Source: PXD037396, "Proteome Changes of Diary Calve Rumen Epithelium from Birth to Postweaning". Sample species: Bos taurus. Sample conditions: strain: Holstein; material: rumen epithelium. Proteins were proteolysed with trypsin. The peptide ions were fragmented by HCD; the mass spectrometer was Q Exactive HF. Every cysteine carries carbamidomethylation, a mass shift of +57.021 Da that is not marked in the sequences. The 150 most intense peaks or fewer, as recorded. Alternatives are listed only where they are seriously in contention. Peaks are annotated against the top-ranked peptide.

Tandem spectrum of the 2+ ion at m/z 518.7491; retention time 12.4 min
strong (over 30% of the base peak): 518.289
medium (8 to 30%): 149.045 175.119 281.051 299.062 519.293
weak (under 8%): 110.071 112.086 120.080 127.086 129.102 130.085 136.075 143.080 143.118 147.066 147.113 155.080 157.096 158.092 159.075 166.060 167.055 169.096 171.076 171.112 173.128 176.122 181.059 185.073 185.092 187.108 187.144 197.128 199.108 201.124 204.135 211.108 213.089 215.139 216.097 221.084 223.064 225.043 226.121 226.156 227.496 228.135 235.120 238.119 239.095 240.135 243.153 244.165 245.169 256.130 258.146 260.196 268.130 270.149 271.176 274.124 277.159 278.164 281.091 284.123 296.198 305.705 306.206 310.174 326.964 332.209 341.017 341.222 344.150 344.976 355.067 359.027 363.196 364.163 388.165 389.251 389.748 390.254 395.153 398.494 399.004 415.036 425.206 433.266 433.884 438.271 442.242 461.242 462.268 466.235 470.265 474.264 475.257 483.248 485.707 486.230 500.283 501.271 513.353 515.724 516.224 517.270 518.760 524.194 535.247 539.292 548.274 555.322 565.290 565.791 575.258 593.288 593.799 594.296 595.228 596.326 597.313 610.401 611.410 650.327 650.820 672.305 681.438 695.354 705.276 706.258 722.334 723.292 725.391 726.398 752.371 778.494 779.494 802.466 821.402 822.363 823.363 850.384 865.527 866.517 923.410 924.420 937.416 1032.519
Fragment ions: 147.113 (y1 +K), 204.135 (y2 +G), 364.163 (y3 +C), 524.194 (y4 +C), 595.228 (y5 +A), 723.292 (y6 +Q), 822.363 (y7 +V), 923.410 (y8 +T), 215.139 (b2 +LT), 129.102 (y1-H2O), 130.085 (y1-NH3), 187.108 (y2-NH3), 706.258 (y6-NH3), 197.128 (b2-H2O), 296.198 (b3-H2O), 187.144 (a2), 823.363 (y7 M+1), 924.420 (y8 M+1)
Matches: {"LTVQACCGK": "90%"}
Chemical formula: C41H73N13O14S2
Mass error: -0.5 ppm
Explained intensity: 8%
Bonds covered: 8 of 8